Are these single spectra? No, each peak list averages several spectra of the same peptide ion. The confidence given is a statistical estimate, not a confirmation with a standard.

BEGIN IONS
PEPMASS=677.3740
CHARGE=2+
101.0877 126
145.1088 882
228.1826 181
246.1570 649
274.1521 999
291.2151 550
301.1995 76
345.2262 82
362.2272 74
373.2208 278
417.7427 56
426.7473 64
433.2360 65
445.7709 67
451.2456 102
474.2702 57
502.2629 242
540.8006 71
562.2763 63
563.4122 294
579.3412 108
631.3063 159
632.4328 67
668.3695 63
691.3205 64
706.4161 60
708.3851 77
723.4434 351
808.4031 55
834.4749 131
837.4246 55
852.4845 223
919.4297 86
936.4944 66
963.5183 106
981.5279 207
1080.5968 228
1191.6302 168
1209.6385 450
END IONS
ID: [iTRAQ4plex]-EVEEC[Carbamidomethyl]K[iTRAQ4plex]K[iTRAQ4plex]
Confidence: secure, 99%
Modified residues: an iTRAQ 4-plex tag on the N-terminus, carbamidomethylation on C5, an iTRAQ 4-plex tag on K6 and an iTRAQ 4-plex tag on K7
Elemental formula: C49[13C]9H100N13[15N]3O18S
Explained intensity: 77%
Bond coverage: 6 of 6
Order not fixed by the main ion series: none
Peaks accounted for:
ion	m/z
cleaved tag	145.11
a1	246.16
b1	274.15
y1	291.22
a2	345.23
b2	373.22
y4-H2O²⁺	417.74
y4²⁺	426.75
int(C[Carbamidomethyl]K[iTRAQ4plex])	433.24
a3	474.27
b3	502.26
y6²⁺	540.80
int(EC[Carbamidomethyl]K[iTRAQ4plex])	562.28
y2	563.41
b4	631.31
precursor-H2O²⁺	668.37
int(EEC[Carbamidomethyl]K[iTRAQ4plex])	691.32
y3-NH3	706.42
y3	723.44
y4-H2O	834.47
y4	852.48
y5-H2O	963.52
y5	981.53
y6	1080.60

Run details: Sample source (organism): Arabidopsis thaliana. The experiment used HCD for fragmentation.